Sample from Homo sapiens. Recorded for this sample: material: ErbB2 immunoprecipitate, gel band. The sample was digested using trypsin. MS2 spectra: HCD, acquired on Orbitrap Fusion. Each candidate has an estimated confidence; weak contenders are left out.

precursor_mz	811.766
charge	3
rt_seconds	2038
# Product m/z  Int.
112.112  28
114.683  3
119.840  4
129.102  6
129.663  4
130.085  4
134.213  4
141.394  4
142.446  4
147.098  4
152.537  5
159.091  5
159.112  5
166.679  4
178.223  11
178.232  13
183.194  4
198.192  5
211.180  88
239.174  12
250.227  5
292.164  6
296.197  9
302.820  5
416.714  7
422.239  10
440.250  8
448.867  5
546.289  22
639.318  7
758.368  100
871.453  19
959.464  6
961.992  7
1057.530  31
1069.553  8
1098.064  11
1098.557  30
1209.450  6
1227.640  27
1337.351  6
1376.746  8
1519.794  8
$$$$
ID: [+26.0157]-VLGSGAFGTVYKGIWIPDGENVK (unlikely)
Fragment matches: y1-H2O 129.102 | y1-NH3 130.085 | immonium W 159.091 | a2 211.180 | b2 239.174 | YK internal 292.164 | b3 296.197 | b5-H2O 422.239 | b5 440.250 | y5 546.289 | y7 758.368 | y8 871.453 | y17 2+ 961.992 | y9 1057.530 | y20 2+ 1069.553 | y21 2+ 1098.064 | y11 1227.640 | b14 1376.746